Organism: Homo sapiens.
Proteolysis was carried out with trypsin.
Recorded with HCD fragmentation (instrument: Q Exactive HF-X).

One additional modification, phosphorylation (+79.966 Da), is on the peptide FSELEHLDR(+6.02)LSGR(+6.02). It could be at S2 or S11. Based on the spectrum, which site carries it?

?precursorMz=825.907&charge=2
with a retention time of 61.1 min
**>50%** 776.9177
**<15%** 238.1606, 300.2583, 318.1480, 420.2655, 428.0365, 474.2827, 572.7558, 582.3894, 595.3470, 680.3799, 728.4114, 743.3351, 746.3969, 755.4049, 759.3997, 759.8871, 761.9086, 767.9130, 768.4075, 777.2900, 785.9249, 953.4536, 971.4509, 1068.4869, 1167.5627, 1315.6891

S11, not S2, is consistent with b6 at 743.3351 and b8 at 971.4509. The peptide is FSELEHLDR(+6.02)LS(+79.97)GR(+6.02); the site is S11.

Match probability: 0.99
Ions assigned:
- y2, 238.16
- b6, 743.34
- b8, 971.45
- y4-H3PO4, 420.27
- y5-H3PO4, 582.39
- y8-H3PO4 2+, 474.28
- y10-H3PO4 2+, 595.35
- b8-H2O, 953.45
- b11-H3PO4, 1315.69
- p-H3PO4 2+, 776.92